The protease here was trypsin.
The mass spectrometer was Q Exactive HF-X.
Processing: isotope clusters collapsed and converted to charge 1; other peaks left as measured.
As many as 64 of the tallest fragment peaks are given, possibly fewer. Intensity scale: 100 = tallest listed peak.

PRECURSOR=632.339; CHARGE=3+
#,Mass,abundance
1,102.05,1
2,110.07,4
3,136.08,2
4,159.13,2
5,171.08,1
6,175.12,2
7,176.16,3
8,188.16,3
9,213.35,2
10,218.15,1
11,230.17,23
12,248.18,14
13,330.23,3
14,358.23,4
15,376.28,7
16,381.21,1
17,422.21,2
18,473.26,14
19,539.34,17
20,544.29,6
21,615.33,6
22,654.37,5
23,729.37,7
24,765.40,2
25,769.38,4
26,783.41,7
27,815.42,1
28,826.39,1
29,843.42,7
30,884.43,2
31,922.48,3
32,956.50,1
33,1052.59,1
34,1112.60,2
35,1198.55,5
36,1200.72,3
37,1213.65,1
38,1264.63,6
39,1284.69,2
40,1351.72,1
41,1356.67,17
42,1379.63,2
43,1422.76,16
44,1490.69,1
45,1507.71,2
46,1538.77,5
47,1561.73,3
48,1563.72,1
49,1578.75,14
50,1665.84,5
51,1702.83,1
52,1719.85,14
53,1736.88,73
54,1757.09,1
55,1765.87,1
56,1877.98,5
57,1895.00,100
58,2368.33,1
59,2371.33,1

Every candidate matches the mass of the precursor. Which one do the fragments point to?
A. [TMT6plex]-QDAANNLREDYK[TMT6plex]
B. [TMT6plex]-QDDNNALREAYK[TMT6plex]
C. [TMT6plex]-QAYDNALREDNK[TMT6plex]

Answer: A ([TMT6plex]-QDAANNLREDYK[TMT6plex]).

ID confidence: secure
Assigned peaks:
* 102.05 = imm(E)
* 136.08 = imm(Y)
* 230.17 = tag ion
* 330.23 = a(1)
* 358.23 = b(1)
* 376.28 = y(1)
* 473.26 = b(2)
* 539.34 = y(2)
* 544.29 = b(3)
* 615.33 = b(4)
* 654.37 = y(3)
* 729.37 = b(5)
* 765.40 = y(4)-H2O
* 783.41 = y(4)
* 815.42 = a(6)
* 826.39 = b(6)-NH3
* 843.42 = b(6)
* 922.48 = y(5)-NH3
* 956.50 = b(7)
* 1052.59 = y(6)
* 1112.60 = b(8)
* 1351.72 = y(9)
* 1356.67 = b(10)
* 1422.76 = y(10)
* 1895.00 = precursor